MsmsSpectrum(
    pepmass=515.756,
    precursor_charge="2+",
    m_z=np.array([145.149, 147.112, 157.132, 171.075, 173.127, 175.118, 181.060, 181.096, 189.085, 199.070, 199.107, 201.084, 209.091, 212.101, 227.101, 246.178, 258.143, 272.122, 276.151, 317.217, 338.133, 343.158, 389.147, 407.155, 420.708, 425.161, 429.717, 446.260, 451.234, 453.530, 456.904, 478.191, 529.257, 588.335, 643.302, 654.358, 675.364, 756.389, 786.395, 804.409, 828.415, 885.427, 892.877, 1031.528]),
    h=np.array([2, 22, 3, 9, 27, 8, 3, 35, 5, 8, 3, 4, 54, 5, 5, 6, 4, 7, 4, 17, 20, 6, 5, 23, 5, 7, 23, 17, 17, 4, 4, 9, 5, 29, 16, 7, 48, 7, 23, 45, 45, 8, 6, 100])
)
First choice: EPESAAEAVK
Reliability: 0.99
Also possible: nothing close
Mods: none; Bonds covered: 8 of 9; Source protein: ATP-dependent clpX-like chaperone, mitochondrial (CLPX, O76031); Protein positions: 149-158; Species: Homo sapiens; Observed mass: 1029.497 Da; Residues whose order the peaks leave open: none
Fragment matches: 147.112 y(1); 199.107 a(2); 201.084 internal AE; 209.091 b(2)-H2O; 227.101 b(2); 246.178 y(2); 272.122 internal AAE; 317.217 y(3); 338.133 b(3)-H2O; 343.158 internal AAEA; 425.161 b(4)-H2O; 446.260 y(4); 451.234 y(9)(2+); 588.335 y(6); 675.364 y(7); 786.395 y(8)-H2O; 804.409 y(8)

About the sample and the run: The sample comes from Homo sapiens. The sample: strain: HCT116; material: cells; treatment: doxorubicin and biotin; dose: doxorubicin 1 µM; biotin 50 µM; time: 24 h; medium: McCoy's 5A with dialyzed FBS; extract: streptavidin enrichment of biotinylated proteins. Digestion: trypsin. For these measurements the instrument was Q Exactive. Where isotope peaks gave a fragment's charge, it was converted to its singly charged m/z.